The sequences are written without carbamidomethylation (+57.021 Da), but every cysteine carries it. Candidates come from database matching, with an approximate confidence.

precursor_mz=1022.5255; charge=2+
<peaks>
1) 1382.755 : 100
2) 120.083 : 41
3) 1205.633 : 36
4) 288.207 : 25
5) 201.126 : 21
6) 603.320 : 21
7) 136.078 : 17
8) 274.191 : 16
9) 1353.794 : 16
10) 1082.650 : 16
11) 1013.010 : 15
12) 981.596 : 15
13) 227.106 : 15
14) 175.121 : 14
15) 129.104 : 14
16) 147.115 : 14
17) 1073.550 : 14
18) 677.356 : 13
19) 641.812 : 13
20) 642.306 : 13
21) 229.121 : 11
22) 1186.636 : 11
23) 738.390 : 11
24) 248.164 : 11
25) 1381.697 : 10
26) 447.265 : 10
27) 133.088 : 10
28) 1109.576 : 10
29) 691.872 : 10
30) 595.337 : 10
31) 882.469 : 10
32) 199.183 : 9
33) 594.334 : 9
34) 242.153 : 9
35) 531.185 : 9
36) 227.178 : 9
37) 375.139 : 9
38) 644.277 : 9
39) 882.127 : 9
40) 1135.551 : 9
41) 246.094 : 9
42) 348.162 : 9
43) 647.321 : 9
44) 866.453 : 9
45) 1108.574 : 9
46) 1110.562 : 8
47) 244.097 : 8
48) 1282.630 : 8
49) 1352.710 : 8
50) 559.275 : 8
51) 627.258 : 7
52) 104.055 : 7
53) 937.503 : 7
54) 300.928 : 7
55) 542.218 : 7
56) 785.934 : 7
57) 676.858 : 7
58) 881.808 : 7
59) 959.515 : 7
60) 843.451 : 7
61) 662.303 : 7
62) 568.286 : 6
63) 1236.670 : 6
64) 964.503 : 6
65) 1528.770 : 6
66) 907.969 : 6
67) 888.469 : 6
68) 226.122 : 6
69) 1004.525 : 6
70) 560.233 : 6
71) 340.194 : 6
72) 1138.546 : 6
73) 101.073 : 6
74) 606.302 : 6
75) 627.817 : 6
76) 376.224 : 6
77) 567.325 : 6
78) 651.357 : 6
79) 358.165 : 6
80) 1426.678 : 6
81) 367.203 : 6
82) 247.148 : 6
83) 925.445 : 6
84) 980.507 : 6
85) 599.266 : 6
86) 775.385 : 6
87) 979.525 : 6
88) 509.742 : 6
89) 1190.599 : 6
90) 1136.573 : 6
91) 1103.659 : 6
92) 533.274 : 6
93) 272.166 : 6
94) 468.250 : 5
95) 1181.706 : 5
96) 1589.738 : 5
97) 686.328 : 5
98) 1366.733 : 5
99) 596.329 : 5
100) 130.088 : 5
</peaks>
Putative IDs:
- MNESSIPVLNALQNGSDVR (prob. 99%)
Mods: none; Chemical formula: C84H142N26O31S; Monoisotopic mass: 2043.0055 Da; Error: +15.1 ppm; Bonds covered: 11 of 18; From protein: Phosphomannomutase/phosphoglucomutase (RAK27_15555, A0AAW9K5Q0); Location: 1-19; Order taken from the database: M1-N2, S4-I6, P7-V8, N10-A11, G15-D17
Assigned peaks: imm. Q (101.07); imm. M (104.06); y1 (175.12); b2 (246.09); y2 (274.19); b3 (375.14); y5 (533.27); b6-H2O (644.28); y6 (647.32); y7 (775.39); y8 (888.47); y10 (1073.55); y11 (1186.64); y13 (1382.76)

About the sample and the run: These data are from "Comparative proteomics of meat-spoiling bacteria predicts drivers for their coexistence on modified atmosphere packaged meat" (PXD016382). Sample conditions: material: bacterial cells; medium: meat simulation medium; time: exponential growth phase. Peptides were generated by digestion with trypsin. MS instrument: Q Exactive HF-X | fragmentation: HCD.